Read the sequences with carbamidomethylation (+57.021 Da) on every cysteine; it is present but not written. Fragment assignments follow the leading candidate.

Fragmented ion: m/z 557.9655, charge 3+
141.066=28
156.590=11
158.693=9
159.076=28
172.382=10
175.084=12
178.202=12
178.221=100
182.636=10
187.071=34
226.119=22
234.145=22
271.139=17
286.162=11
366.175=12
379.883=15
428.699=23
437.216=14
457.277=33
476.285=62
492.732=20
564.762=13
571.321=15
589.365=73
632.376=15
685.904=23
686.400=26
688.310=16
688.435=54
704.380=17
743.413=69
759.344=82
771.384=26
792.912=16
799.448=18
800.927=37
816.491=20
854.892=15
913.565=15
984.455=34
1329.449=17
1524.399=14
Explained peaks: 234.145 [y2 +SK] | 476.285 [y3 +K(gg)] | 589.365 [y4 +I] | 688.435 [y5 +V] | 816.491 [y6 +Q] | 457.277 [y7++ +P] | 685.904 [y11++] | 743.413 [y12++ +D] | 800.927 [y13++ +D] | 187.071 [b2 +AD] | 759.344 [b7] | 428.699 [b8++ +P] | 984.455 [b9 +Q] | 492.732 [b9++] | 159.076 [a2] | 226.119 [internal PQ] | 686.400 [y11++ isotope]
Interpretation: ADDGRPFPQVIK(gg)SK
Probability correct: 80%
Other contenders: ADDGRPFPQVIKSK(gg), 20%
The peaks do not settle the modification site.

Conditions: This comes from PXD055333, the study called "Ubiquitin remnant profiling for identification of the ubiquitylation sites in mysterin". Sample from Homo sapiens. The sample: strain: HEK293T; material: cells; genotype: mysterin RING finger mutant (H4014N) overexpression; extract: K-ε-GG ubiquitin remnant peptide enrichment. Protein digestion was performed with trypsin. Spectra from Orbitrap Fusion Lumos, fragmentation method HCD.